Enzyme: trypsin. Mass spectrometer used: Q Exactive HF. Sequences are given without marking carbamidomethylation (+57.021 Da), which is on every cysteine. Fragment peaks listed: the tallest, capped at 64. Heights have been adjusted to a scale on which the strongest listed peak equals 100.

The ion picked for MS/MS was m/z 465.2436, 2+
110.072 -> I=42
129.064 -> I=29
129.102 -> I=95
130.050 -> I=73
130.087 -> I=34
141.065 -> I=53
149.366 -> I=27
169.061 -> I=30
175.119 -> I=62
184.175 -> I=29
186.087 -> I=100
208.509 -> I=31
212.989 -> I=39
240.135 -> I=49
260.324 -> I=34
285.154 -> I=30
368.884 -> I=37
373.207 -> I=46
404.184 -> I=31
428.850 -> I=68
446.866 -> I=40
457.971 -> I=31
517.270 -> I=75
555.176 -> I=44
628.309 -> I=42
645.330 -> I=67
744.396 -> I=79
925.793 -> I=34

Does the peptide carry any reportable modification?
Modifications to report: none.

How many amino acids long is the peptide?
8 amino acid residues.

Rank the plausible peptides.
ANVQLNDR - 0.99

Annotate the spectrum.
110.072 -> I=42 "n/a"
129.064 -> I=29 "n/a"
129.102 -> I=95 "n/a"
130.050 -> I=73 "n/a"
130.087 -> I=34 "n/a"
141.065 -> I=53 "n/a"
149.366 -> I=27 "n/a"
169.061 -> I=30 "b2-17"
175.119 -> I=62 "y1"
184.175 -> I=29 "n/a"
186.087 -> I=100 "b2"
208.509 -> I=31 "n/a"
212.989 -> I=39 "n/a"
240.135 -> I=49 "n/a"
260.324 -> I=34 "n/a"
285.154 -> I=30 "b3"
368.884 -> I=37 "n/a"
373.207 -> I=46 "n/a"
404.184 -> I=31 "y3"
428.850 -> I=68 "n/a"
446.866 -> I=40 "n/a"
457.971 -> I=31 "n/a"
517.270 -> I=75 "y4"
555.176 -> I=44 "n/a"
628.309 -> I=42 "y5-17"
645.330 -> I=67 "y5"
744.396 -> I=79 "y6"
925.793 -> I=34 "n/a"

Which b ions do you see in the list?
b2 and b3.

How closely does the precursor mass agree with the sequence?
From the calculated m/z, 465.2436, an error of 0.0 ppm follows.